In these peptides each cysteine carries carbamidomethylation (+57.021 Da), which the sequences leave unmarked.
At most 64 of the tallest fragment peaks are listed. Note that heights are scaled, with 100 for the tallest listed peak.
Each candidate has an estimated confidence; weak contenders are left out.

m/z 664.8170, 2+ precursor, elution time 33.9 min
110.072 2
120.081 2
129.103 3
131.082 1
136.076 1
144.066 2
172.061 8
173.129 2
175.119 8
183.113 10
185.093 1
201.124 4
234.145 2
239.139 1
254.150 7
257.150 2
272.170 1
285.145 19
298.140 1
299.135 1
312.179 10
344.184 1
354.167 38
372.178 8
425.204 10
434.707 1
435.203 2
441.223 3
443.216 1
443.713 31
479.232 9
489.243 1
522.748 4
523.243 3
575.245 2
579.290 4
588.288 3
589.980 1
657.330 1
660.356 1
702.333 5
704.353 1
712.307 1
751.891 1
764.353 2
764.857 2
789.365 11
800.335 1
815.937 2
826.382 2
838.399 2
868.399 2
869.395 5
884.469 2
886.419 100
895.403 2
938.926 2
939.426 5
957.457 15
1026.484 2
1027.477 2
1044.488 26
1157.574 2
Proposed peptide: (ac)-EISAPSNFEHR
Assignment confidence: 0.99
Elemental formula: C57H85N17O20
Theoretical neutral mass: 1327.6157 Da
Intensity explained: 87%
Bond coverage: 10 of 10
Source protein: Serine/threonine-protein kinase PAK 4 (PAK4, O96013)
Protein's organism: Homo sapiens
Residues whose order the peaks leave open: none
Peak annotations: 886.419 -> y7, 354.167 -> b3-H2O, 443.713 -> y7++, 1044.488 -> y9, 285.145 -> b2, 957.457 -> y8, 789.365 -> y6, 425.204 -> b4-H2O, 312.179 -> y2, 183.113 -> internal IS-H2O, 479.232 -> y8++, 372.178 -> b3, 175.119 -> y1, 172.061 -> b1, 702.333 -> y5, 869.395 -> y7-NH3, 522.748 -> y9++, 201.124 -> internal IS, 579.290 -> y10++, 588.288 -> y4, 441.223 -> y3, 173.129 -> internal IS-CO, 257.150 -> a2, 110.072 -> immonium H, 120.081 -> immonium F, 1157.574 -> y10, 575.245 -> internal PSNFE, 1026.484 -> y9-H2O, 435.203 -> y7-NH3++, 144.066 -> a1, 185.093 -> internal PS, 712.307 -> internal PSNFEH, 344.184 -> a3, 434.707 -> y7-H2O++, 443.216 -> b4, 299.135 -> internal PSN

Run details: Taxon: Homo sapiens. MS2 fragmentation method: HCD.